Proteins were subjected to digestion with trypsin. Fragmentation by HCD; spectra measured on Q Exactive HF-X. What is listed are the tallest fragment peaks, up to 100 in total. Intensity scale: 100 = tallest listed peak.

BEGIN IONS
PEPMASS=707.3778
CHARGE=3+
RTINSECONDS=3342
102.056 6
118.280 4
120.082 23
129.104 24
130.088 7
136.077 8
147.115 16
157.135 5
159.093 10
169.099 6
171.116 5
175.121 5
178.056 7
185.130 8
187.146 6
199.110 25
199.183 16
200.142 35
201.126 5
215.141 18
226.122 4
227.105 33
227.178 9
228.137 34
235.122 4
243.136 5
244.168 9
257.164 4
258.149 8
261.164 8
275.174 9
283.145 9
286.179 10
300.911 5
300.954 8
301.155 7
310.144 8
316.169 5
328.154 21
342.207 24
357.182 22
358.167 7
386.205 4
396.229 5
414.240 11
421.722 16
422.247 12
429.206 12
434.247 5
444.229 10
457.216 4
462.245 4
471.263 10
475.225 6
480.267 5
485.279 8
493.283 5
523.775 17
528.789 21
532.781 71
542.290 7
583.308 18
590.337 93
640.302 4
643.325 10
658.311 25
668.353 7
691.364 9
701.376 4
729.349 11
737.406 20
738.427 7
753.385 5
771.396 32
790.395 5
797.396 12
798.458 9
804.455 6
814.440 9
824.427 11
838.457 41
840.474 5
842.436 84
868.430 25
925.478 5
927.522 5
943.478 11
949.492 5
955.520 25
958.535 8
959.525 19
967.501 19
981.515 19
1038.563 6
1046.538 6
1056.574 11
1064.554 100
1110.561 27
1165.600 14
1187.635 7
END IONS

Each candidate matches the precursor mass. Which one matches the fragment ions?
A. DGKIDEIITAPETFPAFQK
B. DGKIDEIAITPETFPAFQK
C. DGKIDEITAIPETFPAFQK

B

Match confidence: almost certain, 99%
Ion assignments:
102.056: immonium E
120.082: immonium F
129.104: y1-H2O
130.088: y1-NH3
147.115: y1
157.135: int. IA-CO
169.099: int. PA
185.130: int. IA
187.146: int. IT-CO
199.110: b4-NH3^2
215.141: int. IT
227.105: int. PE
243.136: int. EI
257.164: y2-H2O
258.149: y2-NH3
275.174: y2
283.145: b3-H2O
286.179: int. AIT
301.155: b3
310.144: int. TPE-H2O
316.169: int. FPA
328.154: int. TPE
358.167: int. IDE
386.205: b7^2
396.229: b4-H2O
414.240: b4
421.722: b8^2
422.247: y3
429.206: int. DEIA
444.229: int. PAFQ
475.225: int. PETF
493.283: y4
523.775: y9-H2O^2
528.789: b10^2
532.781: y9^2
583.308: y10^2
590.337: y5
640.302: b6-H2O
658.311: b6
701.376: p-H2O^3
737.406: y6
753.385: b7-H2O
771.396: b7
814.440: a8
824.427: b8-H2O
838.457: y7
842.436: b8
927.522: a9
949.492: y8-H2O
955.520: b9
967.501: y8
1038.563: b10-H2O
1046.538: y9-H2O
1056.574: b10
1064.554: y9
1165.600: y10